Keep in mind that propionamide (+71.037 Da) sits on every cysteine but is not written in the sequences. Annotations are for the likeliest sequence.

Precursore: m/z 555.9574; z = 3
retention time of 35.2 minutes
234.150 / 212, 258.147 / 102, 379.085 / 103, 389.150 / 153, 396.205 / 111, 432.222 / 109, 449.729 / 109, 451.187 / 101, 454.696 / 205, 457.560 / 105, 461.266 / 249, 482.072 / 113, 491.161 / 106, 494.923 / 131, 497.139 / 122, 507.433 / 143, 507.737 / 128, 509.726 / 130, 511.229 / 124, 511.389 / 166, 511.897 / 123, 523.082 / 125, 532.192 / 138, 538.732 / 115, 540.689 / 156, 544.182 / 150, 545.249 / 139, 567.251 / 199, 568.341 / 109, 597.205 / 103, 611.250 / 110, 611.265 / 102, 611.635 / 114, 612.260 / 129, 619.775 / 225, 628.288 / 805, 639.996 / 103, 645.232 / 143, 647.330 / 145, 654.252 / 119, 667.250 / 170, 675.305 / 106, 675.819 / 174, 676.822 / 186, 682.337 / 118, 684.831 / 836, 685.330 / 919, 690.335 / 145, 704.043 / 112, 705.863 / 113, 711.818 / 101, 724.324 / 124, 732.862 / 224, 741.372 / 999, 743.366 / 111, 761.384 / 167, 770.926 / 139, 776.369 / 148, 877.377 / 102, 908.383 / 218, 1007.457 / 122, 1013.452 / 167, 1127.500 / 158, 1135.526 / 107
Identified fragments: 449.729 y8++; 461.266 y4; 619.775 y11-NH3++; 628.288 y11++; 647.330 y6; 675.819 y12-H2O++; 684.831 y12++; 685.330 y12++ isotope; 732.862 y13-NH3++; 741.372 y13++; 743.366 y7-H2O; 761.384 y7; 1013.452 y9; 1127.500 y10
Putative peptide: ALLLQNDHNADVQSK
Estimated confidence: 99%
Alternatives: none
Chemical formula: C70H116N22O25
Mass error: +1.3 ppm
Intensity explained: 45%
Bonds covered: 9 of 14
From protein: Ankyrin-2 (ANK2, Q01484)
Protein positions: 209-223
Protein's organism: Homo sapiens
Neutral mass: 1664.850 Da

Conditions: organism=Homo sapiens. Protease for the digest: trypsin. Instrument of acquisition: timsTOF Pro.